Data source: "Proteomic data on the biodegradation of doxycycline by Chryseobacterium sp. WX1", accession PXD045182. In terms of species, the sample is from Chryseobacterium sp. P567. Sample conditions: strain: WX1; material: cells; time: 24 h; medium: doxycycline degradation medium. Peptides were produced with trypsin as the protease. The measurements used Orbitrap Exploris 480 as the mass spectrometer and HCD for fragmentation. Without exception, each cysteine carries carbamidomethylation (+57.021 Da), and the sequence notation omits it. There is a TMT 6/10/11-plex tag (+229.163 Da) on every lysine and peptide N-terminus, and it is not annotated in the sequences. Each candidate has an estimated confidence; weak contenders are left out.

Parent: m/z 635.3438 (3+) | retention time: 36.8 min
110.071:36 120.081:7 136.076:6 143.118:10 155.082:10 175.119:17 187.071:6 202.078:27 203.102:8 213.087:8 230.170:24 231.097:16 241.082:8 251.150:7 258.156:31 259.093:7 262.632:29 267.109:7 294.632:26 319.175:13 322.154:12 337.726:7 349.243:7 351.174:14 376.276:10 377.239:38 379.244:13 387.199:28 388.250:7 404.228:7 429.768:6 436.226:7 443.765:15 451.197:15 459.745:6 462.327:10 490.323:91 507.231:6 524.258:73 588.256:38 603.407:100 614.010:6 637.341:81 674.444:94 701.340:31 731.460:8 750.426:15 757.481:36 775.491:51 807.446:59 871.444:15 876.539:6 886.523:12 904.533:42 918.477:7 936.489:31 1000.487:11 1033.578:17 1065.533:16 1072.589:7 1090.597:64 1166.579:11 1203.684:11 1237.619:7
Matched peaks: 603.407 -> b3, 674.444 -> b4, 490.323 -> b2, 637.341 -> y5-CH4SO, 524.258 -> y4-CH4SO, 1090.597 -> b8, 807.446 -> y7-CH4SO, 775.491 -> b5, 904.533 -> b6, 588.256 -> y4, 377.239 -> b1, 757.481 -> b5-H2O, 110.071 -> imm. H, 258.156 -> y2-CH4SO, 701.340 -> y5, 936.489 -> y8-CH4SO, 262.632 -> y4-CH4SO++, 387.199 -> y3-CH4SO, 294.632 -> y4++, 230.170 -> whole tag, 1033.578 -> b7, 175.119 -> y1, 1065.533 -> y9-CH4SO, 231.097 -> internal-TE, 451.197 -> y3, 871.444 -> y7, 750.426 -> y6-CH4SO, 351.174 -> y5++, 319.175 -> y5-CH4SO++, 886.523 -> b6-H2O, 322.154 -> y2, 1203.684 -> b9, 1166.579 -> y10-CH4SO, 1000.487 -> y8, 462.327 -> a2, 241.082 -> internal-EE-H2O, 213.087 -> internal-TE-H2O, 203.102 -> internal-TE-CO, 1072.589 -> b8-H2O, 436.226 -> y7++, 349.243 -> a1, 120.081 -> imm. F, 251.150 -> internal-LH, 259.093 -> internal-EE, 1237.619 -> y11-CH4SO, 404.228 -> y7-CH4SO++, 267.109 -> internal-HE, 876.539 -> a6, 187.071 -> internal-EG, 614.010 -> p-CH4SO+++
Top candidate: FIIATEEGILHEM[+15.9949]R
Reliability: 99%
PTMs: oxidation on M13
Elemental formula: C82[13C]4H139N20[15N]O25S
Monoisotopic mass: 1903.0076 Da
Share of listed intensity explained: 91%
Cleavages seen: 13 of 13
Measured neutral mass: 1903.010 Da